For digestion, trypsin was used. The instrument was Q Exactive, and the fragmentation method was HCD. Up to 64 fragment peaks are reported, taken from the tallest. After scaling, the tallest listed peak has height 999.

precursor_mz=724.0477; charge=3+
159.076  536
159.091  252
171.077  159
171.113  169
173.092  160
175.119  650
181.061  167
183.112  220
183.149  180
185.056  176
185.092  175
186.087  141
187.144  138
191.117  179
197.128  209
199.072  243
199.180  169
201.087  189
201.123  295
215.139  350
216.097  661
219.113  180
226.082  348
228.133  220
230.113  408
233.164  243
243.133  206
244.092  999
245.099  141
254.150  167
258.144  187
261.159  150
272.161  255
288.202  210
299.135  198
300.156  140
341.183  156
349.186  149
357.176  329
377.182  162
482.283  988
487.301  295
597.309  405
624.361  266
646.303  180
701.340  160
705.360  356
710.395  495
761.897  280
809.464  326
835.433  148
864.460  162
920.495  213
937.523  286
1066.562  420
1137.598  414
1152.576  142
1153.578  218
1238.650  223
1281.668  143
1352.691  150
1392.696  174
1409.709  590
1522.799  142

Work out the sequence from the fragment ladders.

The uncharged mass of the precursor at m/z 724.0477 (3+) is 2169.121 Da.

y series, C-terminal residue first, counted from water plus a proton (19.018):
y1 175.119: +156.101 = R
y2 288.202: +113.083 = L/I
y3 482.283: +194.081 = H(+57.02)
y4 597.309: +115.026 = D
y5 710.395: +113.086 = L/I
y6 809.464: +99.069 = V
y7 937.523: +128.059 = Q
y8 1066.562: +129.039 = E
y9 1137.598: +71.036 = A
y10 1238.650: +101.052 = T
y11 1352.691: +114.041 = N
y12 1409.709: +57.018 = G
y13 1522.799: +113.090 = L/I
What is left from the last y ion to MH+: 647.33 = a gap, left open

From the N-terminus, the b series, with one proton (1.007) as its origin:
b2 159.076: +158.069 = possibly A + S, or G + T
b3 272.161: +113.085 = L/I

Across the two ladders, b 272.161 to the complement of y 1522.799: 376.18 = a gap, left open

These singly charged ions give only part of the sequence: [158.069]L[376.18]LGNTAEQVLDH(cam)LR. Each L may be isoleucine.

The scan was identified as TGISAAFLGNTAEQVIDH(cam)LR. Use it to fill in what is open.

TG accounts for the 158.069 gap (calc. 158.069).
SAAF accounts for the 376.18 gap (calc. 376.175).
The whole peptide comes to 2169.118 Da, against 2169.121 measured.

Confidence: probable
Assignments:
ion	m/z
b2	159.076
internal GI	171.113
internal TA	173.092
y1	175.119
internal IS-H2O	183.112
internal AF-CO	191.117
internal AE	201.087
internal IS	201.123
internal NT	216.097
internal AF	219.113
internal QV	228.133
internal SAA	230.113
internal FL-CO	233.164
b3-H2O	254.150
internal GIS	258.144
internal FL	261.159
b3	272.161
y2	288.202
b4-H2O	341.183
internal EQV	357.176
internal SAAF	377.182
y3	482.283
y4	597.309
y12++	705.360
y5	710.395
y13++	761.897
y6	809.464
y14++	835.433
y7-NH3	920.495
y7	937.523
y8	1066.562
y9	1137.598
y10	1238.650
y11	1352.691
y12-NH3	1392.696
y12	1409.709
y13	1522.799